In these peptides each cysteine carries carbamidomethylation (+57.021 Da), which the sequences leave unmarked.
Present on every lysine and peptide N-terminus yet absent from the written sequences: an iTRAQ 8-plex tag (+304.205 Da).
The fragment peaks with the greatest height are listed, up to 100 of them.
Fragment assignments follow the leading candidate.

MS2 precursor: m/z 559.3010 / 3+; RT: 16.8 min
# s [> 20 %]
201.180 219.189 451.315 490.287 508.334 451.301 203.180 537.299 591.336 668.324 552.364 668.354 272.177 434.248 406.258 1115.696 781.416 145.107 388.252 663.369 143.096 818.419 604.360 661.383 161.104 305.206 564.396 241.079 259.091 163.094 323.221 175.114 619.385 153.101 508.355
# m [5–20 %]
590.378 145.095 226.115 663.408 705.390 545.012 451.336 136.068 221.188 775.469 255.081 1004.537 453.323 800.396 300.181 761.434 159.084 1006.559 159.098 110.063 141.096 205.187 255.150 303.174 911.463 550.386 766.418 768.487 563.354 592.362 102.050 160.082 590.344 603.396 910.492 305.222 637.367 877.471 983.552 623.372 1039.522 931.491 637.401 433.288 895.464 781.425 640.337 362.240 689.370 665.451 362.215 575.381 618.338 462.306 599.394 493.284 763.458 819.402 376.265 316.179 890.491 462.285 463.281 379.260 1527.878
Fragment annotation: 406.258 [b1], 451.315 [y1], 508.334 [y2], 537.299 [b2], 640.337 [a3], 766.418 [y4], 781.425 [b4], 877.471 [y5-H2O], 895.464 [y5], 1039.522 [b6]
Shortlist:
1) TMMLEEEGK (0.99)
Modifications: only the fixed ones | Monoisotopic mass: 1674.8782 Da | Cleavages seen: 7 of 8 | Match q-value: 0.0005 | Measured neutral mass: 1674.881 Da | Residues whose order the peaks leave open: M3-L4

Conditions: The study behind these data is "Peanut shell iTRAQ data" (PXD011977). The sample was obtained from Arachis hypogaea. Sample conditions: run type: fraction series; material: shell; extract: high-pH reversed-phase peptide fraction; itraq channels: mixed treatment conditions. Protease used: trypsin. Measured on TripleTOF 5600.